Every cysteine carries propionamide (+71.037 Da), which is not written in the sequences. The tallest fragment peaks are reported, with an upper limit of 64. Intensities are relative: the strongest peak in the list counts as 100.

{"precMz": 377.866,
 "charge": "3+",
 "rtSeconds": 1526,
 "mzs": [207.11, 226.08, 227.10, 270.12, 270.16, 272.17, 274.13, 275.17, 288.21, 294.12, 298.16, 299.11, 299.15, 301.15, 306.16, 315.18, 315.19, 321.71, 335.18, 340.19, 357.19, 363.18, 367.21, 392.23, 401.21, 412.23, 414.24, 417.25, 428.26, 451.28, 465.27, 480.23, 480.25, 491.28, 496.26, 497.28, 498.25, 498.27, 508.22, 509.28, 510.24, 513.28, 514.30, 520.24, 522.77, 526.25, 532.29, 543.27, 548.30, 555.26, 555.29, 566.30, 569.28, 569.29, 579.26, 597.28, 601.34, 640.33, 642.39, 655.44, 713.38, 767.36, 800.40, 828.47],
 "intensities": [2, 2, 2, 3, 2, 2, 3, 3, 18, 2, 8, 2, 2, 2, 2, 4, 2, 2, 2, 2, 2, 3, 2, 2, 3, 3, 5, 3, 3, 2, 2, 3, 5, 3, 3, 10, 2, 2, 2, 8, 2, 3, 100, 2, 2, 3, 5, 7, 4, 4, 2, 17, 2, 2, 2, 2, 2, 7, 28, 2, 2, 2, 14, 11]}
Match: SSEWKPEIR (0.99)
Mods: none
Molecular formula: C50H78N14O16
Matched intensity: 50%
Cleavages seen: 6 of 8
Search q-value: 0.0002
Observed mass: 1130.576 Da
Specificity: one end was not made by the enzyme
Residues whose order the peaks leave open: S2-E3, I8-R9
Peak labels:
227.10  int PE
288.21  y2
315.18  int WK
321.71  y5++
417.25  y3
497.28  y4-NH3
514.30  y4
522.77  y8++
642.39  y5
828.47  y6

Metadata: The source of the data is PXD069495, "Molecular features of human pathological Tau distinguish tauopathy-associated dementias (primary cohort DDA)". Sample: Homo sapiens. The sample: material: cerebral cortex; clinical group: chronic traumatic encephalopathy; extract: sarkosyl-insoluble fraction. Digestion protease: trypsin. Tandem mass spectra were obtained on timsTOF Pro.